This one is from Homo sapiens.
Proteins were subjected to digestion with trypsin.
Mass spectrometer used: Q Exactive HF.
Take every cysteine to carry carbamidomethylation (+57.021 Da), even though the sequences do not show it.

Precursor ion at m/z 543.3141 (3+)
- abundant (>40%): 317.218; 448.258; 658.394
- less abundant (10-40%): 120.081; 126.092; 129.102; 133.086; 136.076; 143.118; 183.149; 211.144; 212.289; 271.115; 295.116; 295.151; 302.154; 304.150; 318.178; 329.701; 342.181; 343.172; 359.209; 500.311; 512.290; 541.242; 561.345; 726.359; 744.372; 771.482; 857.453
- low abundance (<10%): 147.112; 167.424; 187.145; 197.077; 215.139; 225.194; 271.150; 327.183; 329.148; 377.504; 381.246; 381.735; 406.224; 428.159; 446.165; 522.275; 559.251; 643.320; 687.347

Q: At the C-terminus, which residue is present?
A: Lysine, written K.

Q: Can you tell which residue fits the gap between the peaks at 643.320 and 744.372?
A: They sit 101.052 apart, and that matches threonine (T) (residue mass 101.048).

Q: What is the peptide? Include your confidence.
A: GLKPSCTIIPLMK(ac)K
Match confidence: confident

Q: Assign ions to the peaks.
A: 147.112: y1 | 317.218: y2 | 448.258: y3 | 561.345: y4 | 658.394: y5 | 329.701: y5++ | 771.482: y6 | 643.320: b6 | 744.372: b7 | 857.453: b8 | 129.102: y1-H2O | 726.359: b7-H2O | 143.118: a2 | 183.149: int(IP-CO) | 187.145: int(TI-CO) | 211.144: int(IP) | 215.139: int(TI) | 302.154: int(MK(ac)) | 512.290: int(PLMK(ac)) | 559.251: int(PSCTI) | 126.092: imm(K(ac)-NH3)

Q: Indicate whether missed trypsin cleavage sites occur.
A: Zero missed sites.

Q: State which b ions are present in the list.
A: b6, b7 and b8.

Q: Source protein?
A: Fatty acid synthase (FASN, P49327), residues 774 to 787.